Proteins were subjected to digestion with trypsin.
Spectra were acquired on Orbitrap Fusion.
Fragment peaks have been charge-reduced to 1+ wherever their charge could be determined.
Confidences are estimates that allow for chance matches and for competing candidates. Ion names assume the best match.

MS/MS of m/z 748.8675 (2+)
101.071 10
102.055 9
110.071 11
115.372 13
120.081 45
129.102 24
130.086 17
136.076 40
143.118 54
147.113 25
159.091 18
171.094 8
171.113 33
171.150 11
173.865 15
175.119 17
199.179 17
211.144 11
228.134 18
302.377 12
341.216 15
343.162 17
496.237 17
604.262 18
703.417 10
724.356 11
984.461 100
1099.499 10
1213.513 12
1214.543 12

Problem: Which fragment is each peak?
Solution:
m/z 120.081: immonium F
m/z 129.102: y1-H2O
m/z 130.086: y1-NH3
m/z 136.076: immonium Y
m/z 143.118: a2
m/z 147.113: y1
m/z 171.113: b2
m/z 228.134: internal IN
m/z 341.216: internal LIN
m/z 343.162: internal IND
m/z 496.237: y4
m/z 604.262: internal PYLDD
m/z 724.356: y6
m/z 984.461: y8
m/z 1099.499: y9
m/z 1213.513: y10

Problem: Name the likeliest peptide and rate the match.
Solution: GLINDPYLDDSFK, probability 0.99

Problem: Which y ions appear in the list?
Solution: y1, y4, y6, y8, y9 and y10.